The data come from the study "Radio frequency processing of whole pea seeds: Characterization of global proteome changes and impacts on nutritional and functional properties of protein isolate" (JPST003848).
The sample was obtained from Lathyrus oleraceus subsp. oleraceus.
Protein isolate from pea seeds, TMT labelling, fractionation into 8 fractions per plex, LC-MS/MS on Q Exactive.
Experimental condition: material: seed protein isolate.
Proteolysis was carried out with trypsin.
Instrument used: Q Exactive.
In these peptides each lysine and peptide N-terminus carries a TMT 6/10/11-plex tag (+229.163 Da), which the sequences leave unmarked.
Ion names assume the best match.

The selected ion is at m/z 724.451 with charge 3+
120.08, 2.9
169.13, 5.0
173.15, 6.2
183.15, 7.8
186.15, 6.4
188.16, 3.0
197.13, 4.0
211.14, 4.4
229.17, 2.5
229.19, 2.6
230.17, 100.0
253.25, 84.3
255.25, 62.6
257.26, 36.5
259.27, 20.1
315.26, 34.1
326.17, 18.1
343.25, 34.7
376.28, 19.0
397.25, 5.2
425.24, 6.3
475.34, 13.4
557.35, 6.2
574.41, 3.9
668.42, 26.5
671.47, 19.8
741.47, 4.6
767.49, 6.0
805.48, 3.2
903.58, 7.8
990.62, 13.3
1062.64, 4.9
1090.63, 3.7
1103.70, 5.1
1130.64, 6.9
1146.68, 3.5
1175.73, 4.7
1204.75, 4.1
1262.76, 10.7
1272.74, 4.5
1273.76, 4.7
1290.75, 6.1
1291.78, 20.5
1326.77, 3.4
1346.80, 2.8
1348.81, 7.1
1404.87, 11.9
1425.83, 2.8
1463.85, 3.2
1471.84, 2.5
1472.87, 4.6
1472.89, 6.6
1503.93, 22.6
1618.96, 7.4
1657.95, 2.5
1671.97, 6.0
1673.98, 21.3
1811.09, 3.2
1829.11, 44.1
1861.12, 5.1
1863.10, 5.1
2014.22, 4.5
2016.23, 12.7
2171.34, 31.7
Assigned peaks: no assignments
Suggested sequence: no peptide assigned
Observed mass: 2170.331 Da